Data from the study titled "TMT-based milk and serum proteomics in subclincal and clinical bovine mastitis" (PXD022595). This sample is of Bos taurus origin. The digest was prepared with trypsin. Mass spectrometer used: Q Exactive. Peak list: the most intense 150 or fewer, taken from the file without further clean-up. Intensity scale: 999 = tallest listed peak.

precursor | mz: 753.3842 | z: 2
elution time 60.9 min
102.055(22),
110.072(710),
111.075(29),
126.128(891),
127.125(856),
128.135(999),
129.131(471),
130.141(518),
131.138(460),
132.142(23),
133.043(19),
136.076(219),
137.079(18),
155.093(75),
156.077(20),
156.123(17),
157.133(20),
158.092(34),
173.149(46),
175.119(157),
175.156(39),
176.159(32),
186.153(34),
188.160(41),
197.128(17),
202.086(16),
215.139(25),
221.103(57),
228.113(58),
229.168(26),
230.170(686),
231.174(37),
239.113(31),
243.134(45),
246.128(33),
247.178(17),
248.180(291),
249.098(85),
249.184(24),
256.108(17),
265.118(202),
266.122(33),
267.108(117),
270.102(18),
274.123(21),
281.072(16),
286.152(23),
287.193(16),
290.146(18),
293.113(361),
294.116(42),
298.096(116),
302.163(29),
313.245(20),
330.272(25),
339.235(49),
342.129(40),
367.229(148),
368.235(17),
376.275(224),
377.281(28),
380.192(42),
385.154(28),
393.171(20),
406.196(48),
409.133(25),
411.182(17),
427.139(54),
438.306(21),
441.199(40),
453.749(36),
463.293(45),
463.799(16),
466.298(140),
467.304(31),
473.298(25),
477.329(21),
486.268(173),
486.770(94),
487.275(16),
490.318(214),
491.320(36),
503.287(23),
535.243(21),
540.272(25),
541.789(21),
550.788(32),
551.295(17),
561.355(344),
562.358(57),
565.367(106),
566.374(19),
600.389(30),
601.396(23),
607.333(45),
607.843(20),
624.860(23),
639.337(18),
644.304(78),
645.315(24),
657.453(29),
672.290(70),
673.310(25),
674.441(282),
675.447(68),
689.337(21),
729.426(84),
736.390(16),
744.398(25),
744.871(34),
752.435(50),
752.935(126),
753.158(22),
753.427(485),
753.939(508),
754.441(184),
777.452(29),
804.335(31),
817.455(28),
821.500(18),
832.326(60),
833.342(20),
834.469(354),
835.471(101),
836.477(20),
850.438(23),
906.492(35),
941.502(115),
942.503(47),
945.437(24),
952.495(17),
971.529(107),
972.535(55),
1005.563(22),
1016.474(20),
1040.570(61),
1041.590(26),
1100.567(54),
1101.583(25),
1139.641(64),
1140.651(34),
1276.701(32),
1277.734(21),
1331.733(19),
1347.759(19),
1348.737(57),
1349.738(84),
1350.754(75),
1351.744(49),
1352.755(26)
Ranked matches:
1. YEIEHC(+57.02)LANK(+229.16) | secure, 99%
Calculated monoisotopic mass: 1504.7547 Da
Bonds covered: 8 of 9
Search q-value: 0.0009
Species: Bos taurus
Neutral mass: 1504.754 Da
Assigned peaks:
102.055	E immonium
110.072	H immonium
111.075	H immonium iso1
126.128	reporter
127.125	reporter
128.135	reporter
129.131	reporter
130.141	reporter
131.138	reporter
132.142	reporter iso1
133.043	C(cam) immonium
136.076	Y immonium
137.079	Y immonium iso1
215.139	internal EI-CO
230.170	intact tag
231.174	intact tag iso1
239.113	internal EH-CO
243.134	internal EI
246.128	internal C(+57.02)L-CO
249.098	internal EH-H2O
265.118	a2+
266.122	a2+ iso1
267.108	internal EH
270.102	internal HC(+57.02)-CO
274.123	internal C(+57.02)L
293.113	b2+
294.116	b2+ iso1
298.096	internal HC(+57.02)
376.275	y1+
377.281	y1+ iso1
380.192	internal IEH
406.196	b3+
411.182	internal HC(+57.02)L
427.139	internal EHC(+57.02)
473.298	y2-NH3+
486.268	y6++
486.770	y6++ iso1
487.275	y6++ iso2
490.318	y2+
491.320	y2+ iso1
535.243	b4+
541.789	y7-H2O++
550.788	y7++
551.295	y7++ iso1
561.355	y3+
562.358	y3+ iso1
607.333	y8++
644.304	a5+
672.290	b5+
674.441	y4+
675.447	y4+ iso1
744.871	prec-NH3++
804.335	a6+
832.326	b6+
834.469	y5+
835.471	y5+ iso1
836.477	y5+ iso2
971.529	y6+
972.535	y6+ iso1
1100.567	y7+